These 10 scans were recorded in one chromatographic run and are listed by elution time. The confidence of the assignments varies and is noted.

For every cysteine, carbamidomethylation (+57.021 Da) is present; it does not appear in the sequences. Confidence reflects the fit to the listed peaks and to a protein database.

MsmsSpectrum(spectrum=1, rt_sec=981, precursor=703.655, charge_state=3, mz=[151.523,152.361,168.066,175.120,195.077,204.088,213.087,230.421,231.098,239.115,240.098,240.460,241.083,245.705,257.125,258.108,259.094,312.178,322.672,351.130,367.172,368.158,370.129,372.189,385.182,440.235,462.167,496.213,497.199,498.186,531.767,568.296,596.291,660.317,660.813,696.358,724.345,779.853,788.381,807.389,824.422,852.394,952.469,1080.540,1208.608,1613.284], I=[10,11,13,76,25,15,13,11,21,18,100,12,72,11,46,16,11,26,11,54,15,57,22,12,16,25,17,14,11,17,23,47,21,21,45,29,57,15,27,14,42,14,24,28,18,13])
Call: EEEQQQQQQQQQQQHR picked at isotope +1
Confidence in the match: very high
Other contenders: none in contention
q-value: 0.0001
Protein's organism: Mus musculus
Measured neutral mass: 2107.943 Da (M+1 peak)
What each peak is: int EQ-H2O at 240.098, y(1) at 175.120, b(2)-H2O at 241.083, y(11)-NH3^2 at 724.345, y(4) at 568.296, int QQ at 257.125, y(10)-NH3^2 M+1 at 660.813, y(6) at 824.422, y(5) at 696.358, y(8) at 1080.540, y(12)-NH3^2 at 788.381, y(2) at 312.178, y(3) at 440.235, y(7) at 952.469, b(3)-H2O at 370.129, a(2) at 231.098, y(10)-NH3^2 at 660.317, y(9)-NH3^2 at 596.291, y(9) at 1208.608, b(4)-H2O at 498.186, int QQQ at 385.182, int EQ at 258.108, y(6)-NH3 at 807.389, y(13)-NH3^2 at 852.394, b(2) at 259.094

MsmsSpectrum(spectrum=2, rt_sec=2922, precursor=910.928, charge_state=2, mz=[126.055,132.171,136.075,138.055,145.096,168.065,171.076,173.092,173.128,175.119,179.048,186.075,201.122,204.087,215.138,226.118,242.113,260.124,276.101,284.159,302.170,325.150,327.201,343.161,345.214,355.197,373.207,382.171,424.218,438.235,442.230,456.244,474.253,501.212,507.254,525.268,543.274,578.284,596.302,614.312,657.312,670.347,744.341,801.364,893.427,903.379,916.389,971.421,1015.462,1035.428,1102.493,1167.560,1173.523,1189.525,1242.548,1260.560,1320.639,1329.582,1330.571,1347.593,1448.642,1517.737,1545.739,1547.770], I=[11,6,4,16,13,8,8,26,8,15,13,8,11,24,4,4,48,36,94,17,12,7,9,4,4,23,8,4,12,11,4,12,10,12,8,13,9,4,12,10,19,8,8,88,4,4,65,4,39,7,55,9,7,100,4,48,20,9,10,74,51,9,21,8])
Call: TASLTSASSVDGSRPQPC
Confidence in the match: very high
Other contenders: none in contention
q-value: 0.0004
Protein's organism: Mus musculus
Measured neutral mass: 1819.841 Da
Specificity: one end was not made by the enzyme
What each peak is: y(11) at 1189.525, y(2) at 276.101, y(7) at 801.364, y(13) at 1347.593, y(8) at 916.389, y(10) at 1102.493, y(14) at 1448.642, y(12) at 1260.560, b(3)-H2O at 242.113, y(9) at 1015.462, b(3) at 260.124, b(2) at 173.092, b(4)-H2O at 355.197, b(16) at 1545.739, b(14) at 1320.639, y(5) at 657.312, int SLT-H2O at 284.159, a(2) at 145.096, y(1) at 179.048, b(5)-H2O at 456.244, y(4) at 501.212, int SLT at 302.170, int SL at 201.122, b(7)-H2O at 614.312, b(5) at 474.253, y(13)-NH3 at 1330.571, b(6)-H2O at 543.274, y(13)-H2O at 1329.582, int SL-CO at 173.128, b(4) at 373.207, y(6) at 744.341, int PQ at 226.118, y(12)-H2O at 1242.548, a(4) at 345.214, int LT at 215.138

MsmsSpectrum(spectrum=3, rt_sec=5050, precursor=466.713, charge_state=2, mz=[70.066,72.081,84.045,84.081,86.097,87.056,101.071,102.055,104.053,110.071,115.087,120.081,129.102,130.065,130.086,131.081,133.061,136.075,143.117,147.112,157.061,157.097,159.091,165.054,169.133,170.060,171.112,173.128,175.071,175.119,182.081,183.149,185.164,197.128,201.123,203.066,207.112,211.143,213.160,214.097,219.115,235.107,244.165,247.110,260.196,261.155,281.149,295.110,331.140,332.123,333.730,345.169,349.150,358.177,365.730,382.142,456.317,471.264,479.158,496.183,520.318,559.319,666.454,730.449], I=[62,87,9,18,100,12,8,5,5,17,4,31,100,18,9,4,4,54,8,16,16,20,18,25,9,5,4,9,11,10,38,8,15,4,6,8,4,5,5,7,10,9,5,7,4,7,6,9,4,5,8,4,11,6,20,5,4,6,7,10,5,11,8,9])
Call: GVNSFM(ox)VY
Confidence in the match: low
Other contenders: none in contention
Measured neutral mass: 931.411 Da
What each peak is: a(2) at 129.102, immonium V at 72.081, immonium Y at 136.075, y(1) at 182.081, immonium F at 120.081, b(2) at 157.097, immonium N at 87.056, int NSF at 349.150, int NSFM(ox) at 496.183, b(4) at 358.177, y(2) at 281.149, immonium M at 104.053, int SFM(ox) at 382.142, int NSF-H2O at 331.140

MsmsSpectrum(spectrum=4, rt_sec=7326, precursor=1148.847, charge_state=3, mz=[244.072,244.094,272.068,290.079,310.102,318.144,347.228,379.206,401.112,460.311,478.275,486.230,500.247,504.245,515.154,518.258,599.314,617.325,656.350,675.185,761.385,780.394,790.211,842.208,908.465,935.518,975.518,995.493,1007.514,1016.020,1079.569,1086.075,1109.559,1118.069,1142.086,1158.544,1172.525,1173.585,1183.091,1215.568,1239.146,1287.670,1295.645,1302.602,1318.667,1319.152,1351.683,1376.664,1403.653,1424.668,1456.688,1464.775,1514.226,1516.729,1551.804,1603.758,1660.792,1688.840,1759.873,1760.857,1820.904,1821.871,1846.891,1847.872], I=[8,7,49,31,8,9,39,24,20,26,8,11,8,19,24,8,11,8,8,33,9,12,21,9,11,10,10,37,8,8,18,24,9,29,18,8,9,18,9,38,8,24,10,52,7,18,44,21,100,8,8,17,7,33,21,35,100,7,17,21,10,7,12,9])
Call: ECENCDCLQ(deam)GFQLTHSLGGGTGSGM(ox)GTLLISK
Confidence in the match: high
Other contenders: none in contention
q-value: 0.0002
Protein's organism: Mus musculus
Measured neutral mass: 3443.519 Da
What each peak is: b(2)-H2O at 272.068, y(15) at 1351.683, y(3) at 347.228, b(5)-H2O at 675.185, b(2) at 290.079, y(23)^2 at 1118.069, y(4) at 460.311, b(4)-H2O at 515.154, y(23)-CH4SO^2 at 1086.075, b(6)-H2O at 790.211, y(17) at 1551.804, y(27)^2 at 1376.664, b(3)-H2O at 401.112, y(26)^2 at 1319.152, y(24)-H2O^2 at 1173.585, y(11) at 1079.569, y(16) at 1464.775, y(9) at 935.518, y(23)-NH3^2 at 1109.559, y(21)^2 at 1016.020, y(25)^2 at 1239.146, y(21)-NH3^2 at 1007.514, y(28)^2 at 1456.688, y(18) at 1688.840

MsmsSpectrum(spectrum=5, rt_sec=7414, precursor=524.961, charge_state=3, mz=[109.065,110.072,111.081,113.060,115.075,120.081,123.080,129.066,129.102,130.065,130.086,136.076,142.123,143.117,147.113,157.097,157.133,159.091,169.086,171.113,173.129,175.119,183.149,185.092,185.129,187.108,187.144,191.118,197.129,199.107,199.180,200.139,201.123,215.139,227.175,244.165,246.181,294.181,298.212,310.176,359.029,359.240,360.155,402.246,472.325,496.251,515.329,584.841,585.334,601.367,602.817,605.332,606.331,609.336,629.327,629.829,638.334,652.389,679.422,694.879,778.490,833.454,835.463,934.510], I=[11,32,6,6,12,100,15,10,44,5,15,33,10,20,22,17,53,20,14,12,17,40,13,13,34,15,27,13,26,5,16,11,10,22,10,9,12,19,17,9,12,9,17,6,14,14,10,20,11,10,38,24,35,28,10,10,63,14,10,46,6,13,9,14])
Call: AILAELTGRRGGCAK
Confidence in the match: high
Other contenders: none in contention
Measured neutral mass: 1571.861 Da
What each peak is: y(12)^2 at 638.334, a(2) at 157.133, y(13)^2 at 694.879, y(1)-H2O at 129.102, y(11)^2 at 602.817, b(2) at 185.129, y(1) at 147.113, b(3) at 298.212, y(1)-NH3 at 130.086, y(2)-H2O at 200.139, y(2)-NH3 at 201.123, y(12)-H2O^2 M+1 at 629.829, y(12)-H2O^2 at 629.327

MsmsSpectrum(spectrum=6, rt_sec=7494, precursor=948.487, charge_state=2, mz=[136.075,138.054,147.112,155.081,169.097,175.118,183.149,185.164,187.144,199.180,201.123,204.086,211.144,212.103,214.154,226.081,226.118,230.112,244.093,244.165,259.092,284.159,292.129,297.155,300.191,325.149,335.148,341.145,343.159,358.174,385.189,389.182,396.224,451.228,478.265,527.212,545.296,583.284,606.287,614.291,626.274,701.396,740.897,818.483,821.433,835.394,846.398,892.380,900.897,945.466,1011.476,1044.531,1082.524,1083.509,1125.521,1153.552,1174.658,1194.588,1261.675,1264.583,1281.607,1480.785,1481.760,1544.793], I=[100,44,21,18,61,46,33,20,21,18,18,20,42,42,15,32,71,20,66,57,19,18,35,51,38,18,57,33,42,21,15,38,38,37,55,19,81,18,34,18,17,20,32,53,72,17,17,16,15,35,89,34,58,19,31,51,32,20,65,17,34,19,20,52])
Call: ISFPAVQAAPSFSN(deam)SFPK
Confidence in the match: high
Other contenders: none in contention
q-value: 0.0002
Protein's organism: Mus musculus
Measured neutral mass: 1894.959 Da
What each peak is: y(9) at 1011.476, y(2) at 244.165, y(4) at 478.265, y(11) at 1153.552, y(12) at 1281.607, y(1) at 147.112, b(2) at 201.123, y(12)-NH3 at 1264.583

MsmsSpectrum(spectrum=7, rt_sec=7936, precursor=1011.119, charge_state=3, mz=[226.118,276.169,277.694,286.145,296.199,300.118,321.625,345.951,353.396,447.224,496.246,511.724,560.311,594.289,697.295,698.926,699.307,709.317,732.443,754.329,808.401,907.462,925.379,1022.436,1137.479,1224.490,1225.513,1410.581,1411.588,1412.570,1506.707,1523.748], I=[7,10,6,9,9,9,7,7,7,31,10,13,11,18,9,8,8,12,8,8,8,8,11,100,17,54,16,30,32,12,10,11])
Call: FKEPPAFGPM(ox)CDLLWSDPSEDFGNEK picked at isotope +2
Confidence in the match: high
Other contenders: none in contention
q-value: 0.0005
Protein's organism: Mus musculus
Measured neutral mass: 3030.335 Da (M+2 peak)
What each peak is: y(9) at 1022.436, y(11) at 1224.490, y(12) M+1 at 1411.588, y(4) at 447.224, y(12) at 1410.581, y(5) at 594.289, y(10) at 1137.479, y(9)^2 at 511.724, y(6) at 709.317, y(8) at 925.379, b(2) at 276.169, b(12)^2 at 697.295, int SDP at 300.118

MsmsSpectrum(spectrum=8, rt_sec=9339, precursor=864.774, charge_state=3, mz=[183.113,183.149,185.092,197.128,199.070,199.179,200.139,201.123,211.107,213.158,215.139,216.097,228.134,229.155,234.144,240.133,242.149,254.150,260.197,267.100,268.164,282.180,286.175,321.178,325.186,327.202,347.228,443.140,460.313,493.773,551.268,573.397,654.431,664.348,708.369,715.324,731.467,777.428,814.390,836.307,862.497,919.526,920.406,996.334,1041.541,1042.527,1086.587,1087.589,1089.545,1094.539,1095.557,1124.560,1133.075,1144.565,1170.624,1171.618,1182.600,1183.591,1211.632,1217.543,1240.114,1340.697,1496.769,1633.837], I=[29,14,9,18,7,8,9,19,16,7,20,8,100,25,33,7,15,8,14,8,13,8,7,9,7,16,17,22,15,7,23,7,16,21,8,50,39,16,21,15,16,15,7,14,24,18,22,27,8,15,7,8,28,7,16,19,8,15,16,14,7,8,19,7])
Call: LNVSSDTIQHGVEGLTYLLTESSK picked at isotope +1
Confidence in the match: high
Other contenders: none in contention
Protein's organism: Mus musculus
Measured neutral mass: 2591.300 Da (M+1 peak)
What each peak is: b(2) at 228.134, y(2) at 234.144, y(21)^2 at 1133.075, y(9) at 1041.541, y(5) at 551.268, y(6) at 664.348, y(14) at 1496.769, y(11) at 1211.632, b(2)-NH3 at 211.107, b(3) at 327.202, y(7) at 777.428, a(2) at 200.139, y(3) at 321.178, y(22)^2 at 1182.600, y(21)-NH3^2 at 1124.560, y(12) at 1340.697, y(20)^2 at 1089.545, b(10) at 1095.557, y(15) at 1633.837

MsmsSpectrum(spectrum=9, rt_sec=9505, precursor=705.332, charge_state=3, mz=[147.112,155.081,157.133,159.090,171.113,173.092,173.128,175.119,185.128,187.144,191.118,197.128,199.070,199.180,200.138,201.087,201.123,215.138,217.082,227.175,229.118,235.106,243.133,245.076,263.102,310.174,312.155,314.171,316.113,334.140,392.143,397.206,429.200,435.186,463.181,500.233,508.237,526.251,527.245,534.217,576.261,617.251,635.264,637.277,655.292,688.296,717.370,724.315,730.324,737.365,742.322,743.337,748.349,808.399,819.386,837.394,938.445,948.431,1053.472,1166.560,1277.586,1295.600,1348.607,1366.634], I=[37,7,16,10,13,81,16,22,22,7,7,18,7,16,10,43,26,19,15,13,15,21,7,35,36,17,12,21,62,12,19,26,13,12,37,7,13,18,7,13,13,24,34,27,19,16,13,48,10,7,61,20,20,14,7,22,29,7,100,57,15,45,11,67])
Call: none found
Measured neutral mass: 2112.974 Da

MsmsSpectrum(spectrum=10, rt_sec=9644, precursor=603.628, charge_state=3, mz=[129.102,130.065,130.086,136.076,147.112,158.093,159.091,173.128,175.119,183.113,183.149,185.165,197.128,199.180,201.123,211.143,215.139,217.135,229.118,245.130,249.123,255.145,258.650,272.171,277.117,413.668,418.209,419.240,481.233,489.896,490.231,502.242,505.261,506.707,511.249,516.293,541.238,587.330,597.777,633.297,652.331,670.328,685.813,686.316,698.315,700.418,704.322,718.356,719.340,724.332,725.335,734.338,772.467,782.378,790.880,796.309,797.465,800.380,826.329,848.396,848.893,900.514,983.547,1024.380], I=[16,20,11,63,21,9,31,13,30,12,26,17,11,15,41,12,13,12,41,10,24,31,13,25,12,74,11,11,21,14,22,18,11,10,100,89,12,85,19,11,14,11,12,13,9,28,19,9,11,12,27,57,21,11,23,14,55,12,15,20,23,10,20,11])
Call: IDIPSFDWPIAPFPR plus a calcium ion in place of two protons (+37.947 Da), site not determined
Confidence in the match: high
Other contenders: none in contention
Protein's organism: Mus musculus
Measured neutral mass: 1807.862 Da
What each peak is: y(4) at 516.293, y(5) at 587.330, y(12)^2 at 734.338, y(7) at 797.465, a(2) at 201.123, b(2) at 229.118, immonium W at 159.091, y(2)-NH3 at 255.145, y(1) at 175.119, y(6) at 700.418, y(12)-H2O^2 at 725.335, int IP-CO at 183.149, y(2) at 272.171, y(14)^2 M+1 at 848.893, y(13)^2 at 790.880, y(12)^3 M+1 at 490.231, y(8) at 983.547, y(14)^2 at 848.396, b(7) at 826.329, y(12)^3 at 489.896, y(4)^2 at 258.650, y(11)^2 M+1 at 686.316, y(11)^2 at 685.813, int PF-CO at 217.135, int IP at 211.143, y(3) at 419.240, y(10)-H2O^2 at 633.297, int PF at 245.130, y(1)-NH3 at 158.093

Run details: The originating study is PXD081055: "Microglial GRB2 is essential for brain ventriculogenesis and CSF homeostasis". The sample is from Mus musculus. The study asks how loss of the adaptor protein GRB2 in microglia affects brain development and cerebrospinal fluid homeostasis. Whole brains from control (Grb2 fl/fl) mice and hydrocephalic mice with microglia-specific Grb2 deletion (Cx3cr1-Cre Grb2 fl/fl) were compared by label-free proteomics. Recorded for this sample: material: whole brain; genotype: wild type (Grb2 fl/fl control). Peptides were generated by digestion with trypsin. Acquisition details: instrument Q Exactive Plus, fragmentation HCD.